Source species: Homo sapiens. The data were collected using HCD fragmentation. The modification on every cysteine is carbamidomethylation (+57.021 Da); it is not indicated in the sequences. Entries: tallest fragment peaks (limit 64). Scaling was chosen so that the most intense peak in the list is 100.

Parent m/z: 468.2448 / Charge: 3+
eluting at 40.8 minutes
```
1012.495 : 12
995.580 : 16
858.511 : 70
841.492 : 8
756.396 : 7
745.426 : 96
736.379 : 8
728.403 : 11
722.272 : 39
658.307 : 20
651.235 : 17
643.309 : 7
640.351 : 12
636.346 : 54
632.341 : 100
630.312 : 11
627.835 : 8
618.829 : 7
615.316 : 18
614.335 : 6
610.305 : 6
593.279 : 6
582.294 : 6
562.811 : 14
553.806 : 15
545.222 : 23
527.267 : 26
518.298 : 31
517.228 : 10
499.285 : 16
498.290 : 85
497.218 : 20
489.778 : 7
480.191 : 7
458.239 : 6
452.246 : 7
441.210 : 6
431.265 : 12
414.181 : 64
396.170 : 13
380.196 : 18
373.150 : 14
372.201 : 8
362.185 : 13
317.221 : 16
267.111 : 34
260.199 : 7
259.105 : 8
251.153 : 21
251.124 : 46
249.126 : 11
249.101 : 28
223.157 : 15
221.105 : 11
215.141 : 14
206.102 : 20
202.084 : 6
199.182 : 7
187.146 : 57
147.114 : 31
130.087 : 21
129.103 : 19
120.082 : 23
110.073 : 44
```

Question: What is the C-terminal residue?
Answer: Lysine (K).

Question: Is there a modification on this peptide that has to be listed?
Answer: No.

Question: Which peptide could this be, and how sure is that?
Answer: MFEHLINSNGIK
Estimated confidence: 99%

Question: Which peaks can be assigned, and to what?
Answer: 110.073 imm(H), 120.082 imm(F), 129.103 y1-H2O, 130.087 y1-NH3, 147.114 y1, 202.084 internal-NS, 223.157 internal-HL-CO, 249.101 internal-EH-H2O, 251.124 a2, 251.153 internal-HL, 259.105 internal-SNG, 260.199 y2, 267.111 internal-EH, 317.221 y3, 362.185 internal-EHL-H2O, 373.150 internal-NSNG, 380.196 internal-EHL, 396.170 internal-FEH-H2O, 414.181 internal-FEH, 431.265 y4, 489.778 y9-NH3++, 498.290 y9++, 517.228 a4, 518.298 y5, 527.267 internal-FEHL, 545.222 b4, 553.806 y10-H2O++, 562.811 y10++, 614.335 y6-H2O, 615.316 y6-NH3, 627.835 y11-NH3++, 630.312 a5, 632.341 y6, 636.346 y11++, 658.307 b5, 728.403 y7-NH3, 745.426 y7, 841.492 y8-NH3, 858.511 y8, 995.580 y9

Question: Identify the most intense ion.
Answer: The peak at m/z 632.341 belongs to y6, i.e. the last 6 residues (NSNGIK), charge 1+.

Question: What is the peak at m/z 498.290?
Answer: The m/z 498.290 peak is y9++, meaning the last 9 residues (HLINSNGIK), charge 2+.